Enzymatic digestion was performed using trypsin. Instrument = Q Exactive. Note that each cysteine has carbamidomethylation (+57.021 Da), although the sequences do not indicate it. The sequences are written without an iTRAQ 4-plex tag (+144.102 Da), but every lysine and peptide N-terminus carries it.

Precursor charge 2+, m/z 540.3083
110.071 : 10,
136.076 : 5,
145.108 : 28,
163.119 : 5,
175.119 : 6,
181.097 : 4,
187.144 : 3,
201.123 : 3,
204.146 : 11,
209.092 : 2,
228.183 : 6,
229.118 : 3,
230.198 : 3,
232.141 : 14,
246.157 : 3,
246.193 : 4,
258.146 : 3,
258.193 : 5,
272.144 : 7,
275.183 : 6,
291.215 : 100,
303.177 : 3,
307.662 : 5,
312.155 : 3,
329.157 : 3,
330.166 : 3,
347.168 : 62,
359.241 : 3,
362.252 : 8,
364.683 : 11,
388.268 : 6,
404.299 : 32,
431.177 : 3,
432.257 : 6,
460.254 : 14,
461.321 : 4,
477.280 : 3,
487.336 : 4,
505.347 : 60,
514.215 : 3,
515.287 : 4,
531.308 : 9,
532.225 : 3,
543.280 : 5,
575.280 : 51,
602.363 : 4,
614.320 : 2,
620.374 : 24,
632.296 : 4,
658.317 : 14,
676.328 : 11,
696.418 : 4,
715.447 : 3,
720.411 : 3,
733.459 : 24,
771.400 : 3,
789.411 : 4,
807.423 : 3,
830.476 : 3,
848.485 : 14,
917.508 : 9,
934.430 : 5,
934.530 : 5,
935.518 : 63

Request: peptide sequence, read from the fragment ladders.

The precursor m/z of 540.3083 at charge 2+ translates to a neutral mass of 1078.602 Da.

Take water plus a proton (19.018) as the start and read the y series from the C-terminus:
y1 291.215: +272.197 = K(+144.10)
y2 404.299: +113.084 = L/I
y3 505.347: +101.048 = T
y4 620.374: +115.027 = D
y5 733.459: +113.085 = L/I
y6 848.485: +115.026 = D
Going from the last y ion to the whole peptide (MH+): 231.12 = S with the terminal +144.10

The b-ion series, read from the N-terminus, with a start of 1.007 (one proton):
b1 232.141: +231.134 = S with the terminal +144.10
b2 347.168: +115.027 = D
b3 460.254: +113.086 = L/I
b4 575.280: +115.026 = D
b5 676.328: +101.048 = T
b6 789.411: +113.083 = L/I
Subtract the last b ion from the whole peptide (MH+, less water): 272.19 = K(+144.10)

The peptide SDLDTLK is the match, with a theoretical mass of 1078.611 Da. Note that the steps do not separate L from I.

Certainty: fairly high, 90%
Fragment assignments: y1 (291.215), y2 (404.299), y3 (505.347), y4 (620.374), y5 (733.459), y6 (848.485), b1 (232.141), b2 (347.168), b3 (460.254), b4 (575.280), b5 (676.328), b6 (789.411), y3-H2O (487.336), y4-H2O (602.363), y5-H2O (715.447), y6-H2O (830.476), b2-H2O (329.157), b5-H2O (658.317), b6-H2O (771.400), a1 (204.146), a3 (432.257), parent-H2O²⁺ (531.308), internal-DL-CO (201.123), internal-DL (229.118), internal-LDT-H2O (312.155), internal-LDT (330.166), cleaved tag (145.108)